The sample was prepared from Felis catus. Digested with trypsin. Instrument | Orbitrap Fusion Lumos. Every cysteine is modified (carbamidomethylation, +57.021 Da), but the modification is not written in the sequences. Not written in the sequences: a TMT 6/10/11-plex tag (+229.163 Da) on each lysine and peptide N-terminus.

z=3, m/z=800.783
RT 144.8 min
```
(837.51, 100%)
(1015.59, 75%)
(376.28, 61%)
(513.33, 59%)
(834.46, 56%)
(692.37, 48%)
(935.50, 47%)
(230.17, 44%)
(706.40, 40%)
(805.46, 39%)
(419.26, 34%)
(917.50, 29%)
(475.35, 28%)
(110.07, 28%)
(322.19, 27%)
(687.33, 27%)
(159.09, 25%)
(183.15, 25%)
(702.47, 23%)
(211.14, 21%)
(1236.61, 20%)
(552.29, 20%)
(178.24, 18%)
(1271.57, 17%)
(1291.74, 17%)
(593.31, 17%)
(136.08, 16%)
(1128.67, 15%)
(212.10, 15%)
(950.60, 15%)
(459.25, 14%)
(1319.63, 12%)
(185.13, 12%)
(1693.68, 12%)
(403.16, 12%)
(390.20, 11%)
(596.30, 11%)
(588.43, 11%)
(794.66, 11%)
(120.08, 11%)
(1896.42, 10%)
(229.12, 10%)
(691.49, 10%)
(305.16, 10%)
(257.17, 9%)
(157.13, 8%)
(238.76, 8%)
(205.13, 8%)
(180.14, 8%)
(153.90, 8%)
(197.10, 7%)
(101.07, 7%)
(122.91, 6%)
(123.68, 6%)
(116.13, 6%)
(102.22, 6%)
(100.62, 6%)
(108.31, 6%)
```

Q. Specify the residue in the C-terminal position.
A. Residue: lysine (K).

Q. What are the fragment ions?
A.
- 376.28: y1 +K
- 513.33: y2 +H
- 257.17: y2^2+
- 837.51: y5 +PNI
- 419.26: y5^2+
- 950.60: y6 +L
- 593.31: b3 +AEY
- 706.40: b4 +L
- 834.46: b5 +Q
- 935.50: b6 +T
- 1236.61: b8 +WD
- 917.50: b6-H2O
- 183.15: LP-CO internal
- 211.14: LP internal
- 212.10: PN internal
- 403.16: TWD internal
- 101.07: Imm-Q
- 110.07: Imm-H
- 136.08: Imm-Y
- 159.09: Imm-W
- 230.17: cleaved tag

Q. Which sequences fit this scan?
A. AEYLQTWDTLLPNIHK [confident, 99%]

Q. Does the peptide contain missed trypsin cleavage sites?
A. It has none.